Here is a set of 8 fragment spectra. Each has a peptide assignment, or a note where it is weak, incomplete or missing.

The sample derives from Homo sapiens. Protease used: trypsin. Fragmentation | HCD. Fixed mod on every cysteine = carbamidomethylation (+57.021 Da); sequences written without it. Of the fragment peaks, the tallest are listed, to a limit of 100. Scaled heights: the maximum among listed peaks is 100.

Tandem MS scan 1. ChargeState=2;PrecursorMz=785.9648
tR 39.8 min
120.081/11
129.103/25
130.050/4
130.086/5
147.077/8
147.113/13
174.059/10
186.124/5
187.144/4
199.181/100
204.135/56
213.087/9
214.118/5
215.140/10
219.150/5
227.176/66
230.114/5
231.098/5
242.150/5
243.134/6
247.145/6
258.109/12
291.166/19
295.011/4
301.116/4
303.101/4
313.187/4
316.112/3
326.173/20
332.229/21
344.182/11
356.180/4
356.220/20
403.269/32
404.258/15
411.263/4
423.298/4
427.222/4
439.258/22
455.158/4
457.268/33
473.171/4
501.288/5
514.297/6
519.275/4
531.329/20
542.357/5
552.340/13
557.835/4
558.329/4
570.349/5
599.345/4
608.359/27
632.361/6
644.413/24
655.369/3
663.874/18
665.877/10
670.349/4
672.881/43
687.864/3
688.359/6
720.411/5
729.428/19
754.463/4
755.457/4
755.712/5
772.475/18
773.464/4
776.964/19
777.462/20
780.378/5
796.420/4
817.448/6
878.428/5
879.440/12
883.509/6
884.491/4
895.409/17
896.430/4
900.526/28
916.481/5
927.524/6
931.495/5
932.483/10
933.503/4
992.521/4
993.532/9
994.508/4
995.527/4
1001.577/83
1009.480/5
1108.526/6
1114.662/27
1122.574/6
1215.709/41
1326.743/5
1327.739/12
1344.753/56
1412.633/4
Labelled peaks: 147.113 (y1 +K), 204.135 (y2 +G), 332.229 (y3 +K), 403.269 (y4 +A), 531.329 (y5 +Q), 644.413 (y6 +L), 772.475 (y7 +Q), 900.526 (y8 +Q), 1001.577 (y9 +T), 501.288 (y9++), 1114.662 (y10 +L), 557.835 (y10++), 1215.709 (y11 +T), 608.359 (y11++), 1344.753 (y12 +E), 672.881 (y12++), 729.428 (y13++ +I), 227.176 (b2 +II), 356.220 (b3 +E), 457.268 (b4 +T), 570.349 (b5 +L), 927.524 (b8 +TQQ), 129.103 (y1-H2O), 130.086 (y1-NH3), 186.124 (y2-H2O), 514.297 (y5-NH3), 883.509 (y8-NH3), 599.345 (y11-H2O++), 1326.743 (y12-H2O), 1327.739 (y12-NH3), 663.874 (y12-H2O++), 720.411 (y13-H2O++), 439.258 (b4-H2O), 552.340 (b5-H2O), 199.181 (a2), 542.357 (a5), 776.964 (precursor-H2O++), 777.462 (precursor-NH3++), 187.144 (internal-TL-CO), 213.087 (internal-ET-H2O), 215.140 (internal-TL), 230.114 (internal-TQ), 231.098 (internal-ET), 242.150 (internal-QL), 243.134 (internal-IE), 313.187 (internal-LQA), 326.173 (internal-IET-H2O), 344.182 (internal-IET)
ID: IIETLTQQLQAKGK [0.99]
Molecular formula: C69H123N19O22; Calculated monoisotopic mass: 1569.9090 Da; Bonds covered: 13 of 13

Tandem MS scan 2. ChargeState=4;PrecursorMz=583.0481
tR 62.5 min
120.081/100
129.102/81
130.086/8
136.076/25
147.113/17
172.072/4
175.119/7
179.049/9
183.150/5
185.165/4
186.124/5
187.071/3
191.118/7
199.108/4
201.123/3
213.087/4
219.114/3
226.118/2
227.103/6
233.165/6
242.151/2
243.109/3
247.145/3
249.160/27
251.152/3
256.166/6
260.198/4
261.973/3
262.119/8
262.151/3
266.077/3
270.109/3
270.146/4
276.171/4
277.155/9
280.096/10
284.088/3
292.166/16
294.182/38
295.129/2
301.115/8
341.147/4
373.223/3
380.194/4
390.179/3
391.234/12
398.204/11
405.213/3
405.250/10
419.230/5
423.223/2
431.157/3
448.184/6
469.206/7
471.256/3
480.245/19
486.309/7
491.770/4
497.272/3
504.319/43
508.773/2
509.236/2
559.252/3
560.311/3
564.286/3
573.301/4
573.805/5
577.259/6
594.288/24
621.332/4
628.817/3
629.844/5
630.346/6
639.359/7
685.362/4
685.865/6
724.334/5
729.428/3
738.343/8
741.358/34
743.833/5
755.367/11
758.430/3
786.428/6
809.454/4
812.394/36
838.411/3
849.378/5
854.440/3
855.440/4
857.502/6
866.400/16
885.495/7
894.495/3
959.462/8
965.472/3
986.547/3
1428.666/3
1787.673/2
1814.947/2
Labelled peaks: 147.113 (y1 +K), 294.182 (y2 +F), 423.223 (y3 +E), 480.245 (y4 +G), 594.288 (y5 +N), 741.358 (y6 +F), 812.394 (y7 +A), 959.462 (y8 +F), 277.155 (b2 +LY), 405.250 (b3 +K), 504.319 (b4 +V), 621.332 (b11++), 685.362 (b12++ +Q), 129.102 (y1-H2O), 130.086 (y1-NH3), 276.171 (y2-H2O), 405.213 (y3-H2O), 577.259 (y5-NH3), 724.334 (y6-NH3), 486.309 (b4-H2O), 249.160 (a2), 172.072 (internal-NG), 186.124 (internal-GK), 187.071 (internal-GE), 191.118 (internal-FA-CO), 199.108 (internal-PE-CO), 213.087 (internal-PD), 219.114 (internal-FA), 227.103 (internal-PE), 243.109 (internal-NQ), 262.119 (internal-FN), 270.109 (internal-PDG), 292.166 (internal-YK), 301.115 (internal-NGE), 341.147 (internal-PEN), 390.179 (internal-NQF), 391.234 (internal-YKV), 398.204 (internal-PDGK), 448.184 (internal-FNGE), 469.206 (internal-PENQ), 120.081 (immonium F), 136.076 (immonium Y), 685.865 (b12++ 13C)
ID: LYKVPDGKPENQFAFNGEFK as its M+1 isotope [0.90]
Molecular formula: C109H158N26O31; Calculated monoisotopic mass: 2327.1586 Da; Bonds covered: 12 of 19

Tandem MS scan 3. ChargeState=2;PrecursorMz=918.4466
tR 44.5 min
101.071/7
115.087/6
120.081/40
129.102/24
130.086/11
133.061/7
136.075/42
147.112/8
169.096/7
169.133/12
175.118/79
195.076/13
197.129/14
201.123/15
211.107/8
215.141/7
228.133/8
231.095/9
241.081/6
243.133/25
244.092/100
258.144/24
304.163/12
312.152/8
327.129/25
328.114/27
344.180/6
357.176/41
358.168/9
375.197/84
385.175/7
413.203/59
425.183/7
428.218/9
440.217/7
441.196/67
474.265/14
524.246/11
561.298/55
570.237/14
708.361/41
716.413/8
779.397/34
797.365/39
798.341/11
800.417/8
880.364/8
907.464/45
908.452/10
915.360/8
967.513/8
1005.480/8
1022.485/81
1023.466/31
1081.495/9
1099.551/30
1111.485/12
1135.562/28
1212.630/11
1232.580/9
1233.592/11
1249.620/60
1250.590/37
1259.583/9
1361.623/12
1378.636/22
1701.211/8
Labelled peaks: 175.118 (y1 +R), 304.163 (y2 +E), 375.197 (y3 +A), 474.265 (y4 +V), 561.298 (y5 +S), 708.361 (y6 +F), 779.397 (y7 +A), 907.464 (y8 +Q), 1022.485 (y9 +D), 1135.562 (y10 +L), 1249.620 (y11 +N), 1378.636 (y12 +E), 358.168 (y3-NH3), 1005.480 (y9-NH3), 1232.580 (y11-NH3), 1361.623 (y12-NH3), 327.129 (b3-H2O), 328.114 (b3-NH3), 440.217 (b4-H2O), 441.196 (b4-NH3), 570.237 (b5-NH3), 797.365 (b7-NH3), 1111.485 (b10-NH3), 101.071 (a1), 228.133 (internal-NL), 243.133 (internal-LE), 244.092 (internal-EN), 258.144 (internal-SVA), 357.176 (internal-LEN), 120.081 (immonium F), 1233.592 (y11-NH3 13C)
ID: QTN[Deamidated]LENLDQAFSVAER [0.95]
Molecular formula: C77H122N22O30; Calculated monoisotopic mass: 1834.8697 Da; Bonds covered: 12 of 15

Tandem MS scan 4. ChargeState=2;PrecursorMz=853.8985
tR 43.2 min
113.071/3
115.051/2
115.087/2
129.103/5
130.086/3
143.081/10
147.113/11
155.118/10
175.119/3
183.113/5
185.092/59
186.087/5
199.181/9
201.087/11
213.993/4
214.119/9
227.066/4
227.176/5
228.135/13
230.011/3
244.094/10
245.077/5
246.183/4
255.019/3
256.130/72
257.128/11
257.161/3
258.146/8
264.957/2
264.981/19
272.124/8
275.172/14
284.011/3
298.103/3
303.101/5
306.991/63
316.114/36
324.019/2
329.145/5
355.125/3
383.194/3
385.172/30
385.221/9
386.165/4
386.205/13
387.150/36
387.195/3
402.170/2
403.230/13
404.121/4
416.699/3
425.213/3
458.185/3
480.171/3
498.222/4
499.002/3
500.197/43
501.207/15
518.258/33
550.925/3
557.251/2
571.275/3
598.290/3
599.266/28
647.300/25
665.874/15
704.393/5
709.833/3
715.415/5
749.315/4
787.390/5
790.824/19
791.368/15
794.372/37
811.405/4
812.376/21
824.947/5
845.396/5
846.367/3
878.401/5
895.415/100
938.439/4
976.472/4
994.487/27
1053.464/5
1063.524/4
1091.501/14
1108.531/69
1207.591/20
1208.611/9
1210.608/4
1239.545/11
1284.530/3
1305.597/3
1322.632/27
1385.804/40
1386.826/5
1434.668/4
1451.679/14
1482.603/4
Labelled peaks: 147.113 (y1 +K), 275.172 (y2 +Q), 403.230 (y3 +Q), 518.258 (y4 +D), 647.300 (y5 +E), 794.372 (y6 +F), 895.415 (y7 +T), 994.487 (y8 +V), 1108.531 (y9 +N), 1207.591 (y10 +V), 1322.632 (y11 +D), 1451.679 (y12 +E), 185.092 (b2 +[Acetyl]-AA), 256.130 (b3 +A), 385.172 (b4 +E), 500.197 (b5 +D), 599.266 (b6 +V), 812.376 (b8 +NV), 129.103 (y1-H2O), 130.086 (y1-NH3), 257.161 (y2-H2O), 258.146 (y2-NH3), 385.221 (y3-H2O), 386.205 (y3-NH3), 976.472 (y8-H2O), 1091.501 (y9-NH3), 1305.597 (y11-NH3), 228.135 (a3), 571.275 (a6), 115.087 (internal-AA-CO), 143.081 (internal-AA), 201.087 (internal-AE), 214.119 (internal-VN), 227.066 (internal-ED-H2O), 244.094 (internal-DQ), 245.077 (internal-ED), 272.124 (internal-AAE), 298.103 (internal-AED-H2O), 316.114 (internal-AED), 329.145 (internal-DVN), 387.150 (internal-AAED)
ID: [Acetyl]-AAAEDVNVTFEDQQK [0.99]
Molecular formula: C72H111N19O29; Calculated monoisotopic mass: 1705.7795 Da; Bonds covered: 13 of 14

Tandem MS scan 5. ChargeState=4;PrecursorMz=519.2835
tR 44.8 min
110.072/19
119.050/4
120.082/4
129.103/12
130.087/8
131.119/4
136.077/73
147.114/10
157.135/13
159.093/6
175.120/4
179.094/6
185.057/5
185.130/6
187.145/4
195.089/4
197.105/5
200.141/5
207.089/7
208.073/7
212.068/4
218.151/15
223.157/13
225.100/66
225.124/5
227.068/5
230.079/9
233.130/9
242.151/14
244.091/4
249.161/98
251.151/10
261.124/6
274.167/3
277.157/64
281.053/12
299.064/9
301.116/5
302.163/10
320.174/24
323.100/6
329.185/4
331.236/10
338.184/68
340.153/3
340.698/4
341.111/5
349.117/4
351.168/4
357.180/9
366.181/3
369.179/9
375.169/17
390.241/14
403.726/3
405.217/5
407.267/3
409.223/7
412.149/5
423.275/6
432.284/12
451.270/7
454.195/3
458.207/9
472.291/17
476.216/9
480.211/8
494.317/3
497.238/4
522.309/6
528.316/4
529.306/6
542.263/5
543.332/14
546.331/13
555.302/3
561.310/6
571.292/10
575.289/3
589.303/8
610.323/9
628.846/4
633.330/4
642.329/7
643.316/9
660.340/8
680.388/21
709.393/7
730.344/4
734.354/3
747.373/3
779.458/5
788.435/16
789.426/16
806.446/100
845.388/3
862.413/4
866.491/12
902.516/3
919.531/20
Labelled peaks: 147.114 (y1 +K), 218.151 (y2 +A), 331.236 (y3 +L), 432.284 (y4 +T), 546.331 (y5 +N), 709.393 (y6 +Y), 806.446 (y7 +P), 403.726 (y7++), 919.531 (y8 +I), 277.157 (b2 +LY), 390.241 (b3 +L), 633.330 (b5 +QD), 747.373 (b6 +N), 129.103 (y1-H2O), 130.087 (y1-NH3), 200.141 (y2-H2O), 528.316 (y5-H2O), 529.306 (y5-NH3), 788.435 (y7-H2O), 789.426 (y7-NH3), 730.344 (b6-NH3), 249.161 (a2), 157.135 (internal-AI-CO), 185.130 (internal-AI), 197.105 (internal-SH-CO), 207.089 (internal-SH-H2O), 223.157 (internal-HI-CO), 225.100 (internal-SH), 230.079 (internal-DN), 233.130 (internal-PY-CO), 242.151 (internal-LQ), 251.151 (internal-HI), 261.124 (internal-PY), 301.116 (internal-DNA), 320.174 (internal-ISH-H2O), 329.185 (internal-NTL), 338.184 (internal-ISH), 357.180 (internal-LQD), 375.169 (internal-PYN), 405.217 (internal-YLQ), 409.223 (internal-AISH), 451.270 (internal-ISHI), 476.216 (internal-PYNT), 589.303 (internal-PYNTL), 660.340 (internal-PYNTLA), 110.072 (immonium H), 136.077 (immonium Y)
ID: LYLQDNAISHIPYNTLAK [0.99]
Molecular formula: C95H148N24O28; Calculated monoisotopic mass: 2073.0895 Da; Bonds covered: 12 of 17

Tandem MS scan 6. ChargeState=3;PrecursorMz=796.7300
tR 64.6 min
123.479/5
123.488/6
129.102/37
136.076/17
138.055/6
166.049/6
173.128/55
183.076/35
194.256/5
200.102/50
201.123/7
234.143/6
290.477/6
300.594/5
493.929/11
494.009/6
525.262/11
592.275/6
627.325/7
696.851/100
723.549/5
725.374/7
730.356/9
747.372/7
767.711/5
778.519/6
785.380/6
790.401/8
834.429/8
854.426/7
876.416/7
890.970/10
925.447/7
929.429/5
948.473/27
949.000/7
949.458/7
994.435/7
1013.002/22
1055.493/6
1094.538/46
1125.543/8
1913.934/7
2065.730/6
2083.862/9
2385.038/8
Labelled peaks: 234.143 (y2 +SK), 525.262 (y4 +YQ), 725.374 (y6 +SL), 854.426 (y7 +E), 925.447 (y8 +A), 1125.543 (y10 +AE), 627.325 (y11++ +K), 834.429 (y15++), 890.970 (y16++ +I), 948.473 (y17++ +D), 1013.002 (y18++ +E), 1094.538 (y19++ +Y), 200.102 (b2 +AQ), 129.102 (y1-H2O), 183.076 (b2-NH3), 790.401 (precursor-H2O+++), 173.128 (internal-SL-CO), 201.123 (internal-SL), 136.076 (immonium Y)
ID: AQYEDIAQKSKAEAESLYQSK as its M+1 isotope [0.90]
Molecular formula: C103H163N27O38; Calculated monoisotopic mass: 2386.1652 Da; Bonds covered: 12 of 20

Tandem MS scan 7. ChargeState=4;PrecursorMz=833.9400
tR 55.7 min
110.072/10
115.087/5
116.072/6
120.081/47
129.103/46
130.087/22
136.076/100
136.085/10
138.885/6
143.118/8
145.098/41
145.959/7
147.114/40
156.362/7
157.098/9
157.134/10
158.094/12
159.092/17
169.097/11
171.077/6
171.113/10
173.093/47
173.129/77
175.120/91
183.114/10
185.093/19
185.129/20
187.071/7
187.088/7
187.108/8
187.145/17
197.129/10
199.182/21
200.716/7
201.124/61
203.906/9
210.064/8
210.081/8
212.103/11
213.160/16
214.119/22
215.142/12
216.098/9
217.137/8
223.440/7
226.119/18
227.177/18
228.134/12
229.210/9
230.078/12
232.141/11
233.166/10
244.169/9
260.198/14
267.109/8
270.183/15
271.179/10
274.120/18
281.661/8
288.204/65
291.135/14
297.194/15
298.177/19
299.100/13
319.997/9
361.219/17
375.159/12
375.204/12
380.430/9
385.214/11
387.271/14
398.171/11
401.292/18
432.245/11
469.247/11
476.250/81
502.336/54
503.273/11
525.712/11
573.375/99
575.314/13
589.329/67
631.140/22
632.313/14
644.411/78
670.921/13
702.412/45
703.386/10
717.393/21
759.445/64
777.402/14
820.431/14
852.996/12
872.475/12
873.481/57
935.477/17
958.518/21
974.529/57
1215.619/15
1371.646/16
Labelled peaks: 175.120 (y1 +R), 288.204 (y2 +L), 401.292 (y3 +I), 502.336 (y4 +T), 573.375 (y5 +A), 644.411 (y6 +A), 759.445 (y7 +D), 873.481 (y8 +N), 974.529 (y9 +T), 173.093 (b2 +TA), 158.094 (y1-NH3), 271.179 (y2-NH3), 145.098 (a2), 110.072 (immonium H), 120.081 (immonium F), 136.076 (immonium Y)
ID: TAYGPN[Deamidated]GMNKMVINHLEKLFVTNDAATILR [0.45]; or TAYGPNGMNKMVINHLEKLFVTNDAATILR as its M+1 isotope [0.25]; or TAYGPNGMN[Deamidated]KMVINHLEKLFVTNDAATILR [0.10]; or TAYGPNGMNKMVIN[Deamidated]HLEKLFVTNDAATILR [0.10]

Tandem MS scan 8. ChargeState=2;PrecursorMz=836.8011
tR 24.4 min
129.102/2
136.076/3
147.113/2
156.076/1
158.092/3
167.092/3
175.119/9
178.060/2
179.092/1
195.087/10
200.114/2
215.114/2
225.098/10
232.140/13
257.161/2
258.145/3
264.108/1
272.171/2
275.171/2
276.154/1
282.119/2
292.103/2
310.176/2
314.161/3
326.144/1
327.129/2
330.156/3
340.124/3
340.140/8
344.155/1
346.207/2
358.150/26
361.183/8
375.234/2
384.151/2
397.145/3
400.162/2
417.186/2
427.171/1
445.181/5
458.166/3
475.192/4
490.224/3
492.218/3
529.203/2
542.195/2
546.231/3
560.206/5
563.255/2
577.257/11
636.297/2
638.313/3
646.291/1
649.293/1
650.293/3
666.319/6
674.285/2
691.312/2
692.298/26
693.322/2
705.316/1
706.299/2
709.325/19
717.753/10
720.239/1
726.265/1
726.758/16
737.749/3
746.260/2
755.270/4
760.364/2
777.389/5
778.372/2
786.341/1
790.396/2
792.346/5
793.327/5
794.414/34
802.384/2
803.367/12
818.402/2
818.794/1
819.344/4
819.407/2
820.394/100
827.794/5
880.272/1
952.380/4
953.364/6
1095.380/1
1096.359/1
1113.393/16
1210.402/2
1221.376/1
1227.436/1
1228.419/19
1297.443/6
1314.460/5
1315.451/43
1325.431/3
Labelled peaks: 175.119 (y1 +R), 232.140 (y2 +G), 361.183 (y3 +E), 490.224 (y4 +E), 577.257 (y5 +S), 706.299 (y6 +Q[Deamidated]), 793.327 (y7 +S), 953.364 (y8 +C), 1113.393 (y9 +C), 1228.419 (y10 +D), 1315.451 (y11 +S), 726.758 (y12++ +H), 755.270 (y13++ +G), 358.150 (b3 +YGH), 445.181 (b4 +S), 560.206 (b5 +D), 720.239 (b6 +C), 880.272 (b7 +C), 158.092 (y1-NH3), 215.114 (y2-NH3), 344.155 (y3-NH3), 1095.380 (y9-H2O), 1210.402 (y10-H2O), 1297.443 (y11-H2O), 717.753 (y12-H2O++), 746.260 (y13-H2O++), 340.140 (b3-H2O), 427.171 (b4-H2O), 542.195 (b5-H2O), 330.156 (a3), 417.186 (a4), 827.794 (precursor-H2O++), 167.092 (internal-GH-CO), 195.087 (internal-GH), 225.098 (internal-HS), 264.108 (internal-GHS-H2O), 282.119 (internal-GHS), 340.124 (internal-HSD), 397.145 (internal-GHSD), 136.076 (immonium Y)
ID: YGHSDCCSQ[Deamidated]SEEGR [0.99]
Molecular formula: C63H93N21O29S2; Calculated monoisotopic mass: 1671.5889 Da; Bonds covered: 13 of 13